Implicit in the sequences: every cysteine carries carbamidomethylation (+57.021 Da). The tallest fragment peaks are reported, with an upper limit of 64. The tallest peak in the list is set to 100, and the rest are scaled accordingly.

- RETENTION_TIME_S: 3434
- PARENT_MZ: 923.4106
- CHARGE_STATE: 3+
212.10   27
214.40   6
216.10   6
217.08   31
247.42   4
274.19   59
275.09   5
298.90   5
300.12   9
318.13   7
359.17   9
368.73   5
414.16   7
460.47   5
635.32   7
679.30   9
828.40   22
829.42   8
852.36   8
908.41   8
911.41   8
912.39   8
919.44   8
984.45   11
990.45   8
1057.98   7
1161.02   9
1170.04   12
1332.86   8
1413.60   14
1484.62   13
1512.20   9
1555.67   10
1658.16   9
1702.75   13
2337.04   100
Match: SETNPNFYLFAADEGQHQNESDVR, strong
Mods: none; Chemical formula: C118H170N34O44; Mass error: -0.4 ppm; Residues the ladder does not order: S1-E2, P5-Y8, D13-Q16, H17-D22, V23-R24
Fragment annotation: {"int(NP)": 212.10, "int(TN)": 216.10, "b2": 217.08, "y2": 274.19, "b3-H2O": 300.12, "b3": 318.13, "int(PNF)": 359.17, "b4-H2O": 414.16, "y16^2": 908.41, "y8": 984.45, "y12": 1413.60, "y13": 1484.62, "y14": 1555.67, "y15": 1702.75, "y20": 2337.04}

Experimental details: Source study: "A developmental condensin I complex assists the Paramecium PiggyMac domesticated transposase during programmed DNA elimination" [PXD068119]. The sample was obtained from Paramecium tetraurelia. The proteins were cleaved with trypsin. Spectrometer: timsTOF Pro 2.